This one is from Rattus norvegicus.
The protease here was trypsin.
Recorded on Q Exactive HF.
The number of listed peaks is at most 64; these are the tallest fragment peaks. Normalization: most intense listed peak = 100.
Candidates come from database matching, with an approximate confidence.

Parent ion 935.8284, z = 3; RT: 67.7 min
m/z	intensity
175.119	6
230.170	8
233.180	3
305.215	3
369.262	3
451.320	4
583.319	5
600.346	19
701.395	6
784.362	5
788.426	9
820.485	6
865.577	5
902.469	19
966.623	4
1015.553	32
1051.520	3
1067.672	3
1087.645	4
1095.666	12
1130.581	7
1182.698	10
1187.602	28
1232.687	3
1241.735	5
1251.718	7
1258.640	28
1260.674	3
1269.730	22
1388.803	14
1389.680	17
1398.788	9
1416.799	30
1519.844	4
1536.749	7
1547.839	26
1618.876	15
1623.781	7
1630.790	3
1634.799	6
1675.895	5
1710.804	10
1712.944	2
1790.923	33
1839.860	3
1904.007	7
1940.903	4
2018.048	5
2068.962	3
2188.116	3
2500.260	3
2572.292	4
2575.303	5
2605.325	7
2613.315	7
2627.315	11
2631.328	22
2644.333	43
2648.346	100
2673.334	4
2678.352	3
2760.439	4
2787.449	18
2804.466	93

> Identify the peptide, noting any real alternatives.
[TMTpro]-K[TMTpro]QTESSFMAGDINSTPTLNR, 99%

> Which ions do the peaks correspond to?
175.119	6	y1
230.170	8	unassigned
233.180	3	unassigned
305.215	3	intact tag
369.262	3	b1^2
451.320	4	unassigned
583.319	5	y5-NH3
600.346	19	y5
701.395	6	y6
784.362	5	unassigned
788.426	9	y7
820.485	6	unassigned
865.577	5	b2
902.469	19	y8
966.623	4	b3
1015.553	32	y9
1051.520	3	unassigned
1067.672	3	a4
1087.645	4	unassigned
1095.666	12	b4
1130.581	7	y10
1182.698	10	b5
1187.602	28	y11
1232.687	3	unassigned
1241.735	5	a6
1251.718	7	b6-H2O
1258.640	28	y12
1260.674	3	unassigned
1269.730	22	b6
1388.803	14	a7
1389.680	17	y13
1398.788	9	b7-H2O
1416.799	30	b7
1519.844	4	a8
1536.749	7	y14
1547.839	26	b8
1618.876	15	b9
1623.781	7	y15
1630.790	3	unassigned
1634.799	6	unassigned
1675.895	5	b10
1710.804	10	y16
1712.944	2	unassigned
1790.923	33	b11
1839.860	3	y17
1904.007	7	b12
1940.903	4	y18
2018.048	5	b13
2068.962	3	y19
2188.116	3	b15-H2O
2500.260	3	unassigned
2572.292	4	unassigned
2575.303	5	unassigned
2605.325	7	unassigned
2613.315	7	unassigned
2627.315	11	unassigned
2631.328	22	unassigned
2644.333	43	unassigned
2648.346	100	unassigned
2673.334	4	unassigned
2678.352	3	unassigned
2760.439	4	unassigned
2787.449	18	unassigned
2804.466	93	unassigned

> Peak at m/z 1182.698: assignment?
mz=1182.698; ion=b5; description=the first 5 residues (KQTES), charge 1+

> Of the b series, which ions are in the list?
b1, b2, b3, b4, b5, b6, b7, b8, b9, b10, b11, b12 and b13.

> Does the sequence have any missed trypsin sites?
Yes, 1; the enzyme did not cut after K1.

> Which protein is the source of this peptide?
Adhesion G protein-coupled receptor L1 (Adgrl1, O88917), residues 1202 to 1221.